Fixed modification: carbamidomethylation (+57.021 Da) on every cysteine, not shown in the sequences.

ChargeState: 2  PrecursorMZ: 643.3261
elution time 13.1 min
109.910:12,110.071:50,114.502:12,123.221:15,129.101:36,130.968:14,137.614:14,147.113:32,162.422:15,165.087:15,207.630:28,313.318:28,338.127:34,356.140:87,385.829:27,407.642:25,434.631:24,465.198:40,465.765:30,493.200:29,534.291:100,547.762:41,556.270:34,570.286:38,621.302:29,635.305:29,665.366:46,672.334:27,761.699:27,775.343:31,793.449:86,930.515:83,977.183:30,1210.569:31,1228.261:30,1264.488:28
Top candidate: SMHHKYQNLK
Chance of being right: 99%
Modified residues: none
Molecular formula: C56H88N18O15S
Explained intensity: 51%
Bond coverage: 5 of 9
Precursor neutral mass: 1284.638 Da
Peak identities:
110.071	Imm-H
129.101	y1-H2O
147.113	y1
338.127	b3-H2O
356.140	b3
465.765	y7++
493.200	b4
534.291	y8++
621.302	b5
665.366	y5
793.449	y6
930.515	y7

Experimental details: The fragmentation method was HCD. Sample: chemically synthesised peptides.